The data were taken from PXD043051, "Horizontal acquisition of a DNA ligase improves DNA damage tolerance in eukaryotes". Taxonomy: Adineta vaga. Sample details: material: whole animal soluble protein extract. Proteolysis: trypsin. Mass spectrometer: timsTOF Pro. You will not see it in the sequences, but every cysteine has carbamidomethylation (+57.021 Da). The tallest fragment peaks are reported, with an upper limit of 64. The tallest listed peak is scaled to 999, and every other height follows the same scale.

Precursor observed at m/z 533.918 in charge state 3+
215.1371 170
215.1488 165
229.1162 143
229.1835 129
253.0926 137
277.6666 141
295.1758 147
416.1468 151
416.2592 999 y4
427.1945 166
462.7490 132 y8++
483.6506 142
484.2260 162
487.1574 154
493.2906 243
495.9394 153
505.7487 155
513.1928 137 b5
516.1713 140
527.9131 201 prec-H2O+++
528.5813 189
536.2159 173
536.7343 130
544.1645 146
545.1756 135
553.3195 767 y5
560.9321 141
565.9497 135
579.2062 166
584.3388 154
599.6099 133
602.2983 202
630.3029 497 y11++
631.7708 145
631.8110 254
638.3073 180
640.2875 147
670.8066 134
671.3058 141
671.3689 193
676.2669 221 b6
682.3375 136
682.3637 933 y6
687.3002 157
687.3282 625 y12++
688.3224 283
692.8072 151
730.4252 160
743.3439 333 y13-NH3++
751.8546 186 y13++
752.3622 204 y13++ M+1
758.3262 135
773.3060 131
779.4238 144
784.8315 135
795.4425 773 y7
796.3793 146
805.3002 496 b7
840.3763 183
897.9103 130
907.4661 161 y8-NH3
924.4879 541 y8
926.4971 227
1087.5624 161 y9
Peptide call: PENGDYELEHGAIR (prob. 0.99)
Modified residues: none; Backbone bonds with an ion: 9 of 13; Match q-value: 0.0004; Stretches of unproven order: G4-D5, G11-R14